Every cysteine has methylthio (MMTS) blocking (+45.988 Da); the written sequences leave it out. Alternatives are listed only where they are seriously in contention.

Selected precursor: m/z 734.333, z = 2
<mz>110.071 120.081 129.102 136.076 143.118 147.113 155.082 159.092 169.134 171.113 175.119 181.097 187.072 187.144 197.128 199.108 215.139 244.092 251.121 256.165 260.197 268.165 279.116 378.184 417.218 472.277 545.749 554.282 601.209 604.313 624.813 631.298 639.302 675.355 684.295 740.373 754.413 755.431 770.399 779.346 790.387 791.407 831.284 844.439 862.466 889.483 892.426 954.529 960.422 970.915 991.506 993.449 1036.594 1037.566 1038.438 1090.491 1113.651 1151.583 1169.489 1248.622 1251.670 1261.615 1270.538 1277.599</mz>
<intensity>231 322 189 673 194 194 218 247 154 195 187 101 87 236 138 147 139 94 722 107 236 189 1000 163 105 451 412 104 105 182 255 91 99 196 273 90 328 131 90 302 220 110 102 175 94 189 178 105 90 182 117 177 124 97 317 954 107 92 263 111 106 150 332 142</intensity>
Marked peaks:
120.081: F immonium
129.102: y1-H2O
147.113: y1
251.121: a2
260.197: y2
279.116: b2
378.184: b3
472.277: y4
545.749: y10^2
770.399: y7-NH3
844.439: y8
1090.491: y10
Call: MFVPCGESVPDLK
Confidence: 0.90
Modified residues: only the fixed ones
Elemental formula: C64H102N14O19S3
Calculated monoisotopic mass: 1466.6608 Da
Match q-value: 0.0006

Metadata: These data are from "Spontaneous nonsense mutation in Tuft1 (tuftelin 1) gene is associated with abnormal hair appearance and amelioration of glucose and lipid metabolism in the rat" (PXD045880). Sample: Rattus norvegicus. Sample details: strain: BXH6 recombinant inbred; material: liver; genotype: wild type. Enzyme used for proteolysis: trypsin. Run on Orbitrap Exploris 480, fragmented with HCD.